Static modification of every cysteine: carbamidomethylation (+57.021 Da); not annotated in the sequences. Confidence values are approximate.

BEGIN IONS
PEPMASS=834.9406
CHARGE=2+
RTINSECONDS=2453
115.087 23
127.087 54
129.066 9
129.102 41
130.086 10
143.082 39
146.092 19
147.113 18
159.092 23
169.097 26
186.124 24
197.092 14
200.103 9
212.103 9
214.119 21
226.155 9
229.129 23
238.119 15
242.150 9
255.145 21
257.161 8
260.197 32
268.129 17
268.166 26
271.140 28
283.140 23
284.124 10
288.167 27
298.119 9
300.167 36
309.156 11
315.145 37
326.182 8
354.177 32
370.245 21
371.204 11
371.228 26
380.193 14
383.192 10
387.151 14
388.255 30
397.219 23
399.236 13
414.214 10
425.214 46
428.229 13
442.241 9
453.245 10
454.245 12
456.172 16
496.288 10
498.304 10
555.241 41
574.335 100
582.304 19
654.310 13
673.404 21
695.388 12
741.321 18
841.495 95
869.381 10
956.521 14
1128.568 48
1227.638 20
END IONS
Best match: AAAGK[Carbamyl]VGDDPAVWQLK
Estimated confidence: 99%
Chemical formula: C74H117N21O23 | Backbone bonds with an ion: 12 of 15 | From protein: Talin-1 (TLN1, Q9Y490) | Location: 2100-2115
Labelled peaks: [(115.087, "a2"), (129.066, "internal AG"), (129.102, "y1-H2O"), (130.086, "y1-NH3"), (143.082, "b2"), (147.113, "y1"), (159.092, "W immonium"), (169.097, "internal PA"), (186.124, "a3"), (200.103, "internal AAG"), (214.119, "b3"), (229.129, "internal GK[Carbamyl]"), (242.150, "internal QL"), (260.197, "y2"), (268.166, "internal PAV"), (271.140, "b4"), (284.124, "internal DPA"), (300.167, "internal AGK[Carbamyl]"), (315.145, "internal WQ"), (370.245, "y3-H2O"), (371.204, "internal AAGK[Carbamyl]"), (371.228, "y3-NH3"), (383.192, "internal DPAV"), (387.151, "internal VGDD"), (388.255, "y3"), (399.236, "internal AGK[Carbamyl]V"), (414.214, "internal VWQ"), (425.214, "b5-NH3"), (428.229, "internal WQL"), (442.241, "b5"), (454.245, "internal PAVW"), (574.335, "y4"), (582.304, "internal PAVWQ"), (673.404, "y5"), (695.388, "internal PAVWQL"), (841.495, "y7"), (956.521, "y8"), (1128.568, "y10"), (1227.638, "y11")]

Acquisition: The sample was obtained from Homo sapiens. Recorded for this sample: clinical group: histologically normal; time: adult; material: platelets; extract: SDS-PAGE gel protein fractionation; method: gel fractionation, LTQ Orbitrap Velos; fraction: 37. The sample was digested using trypsin. These are HCD spectra.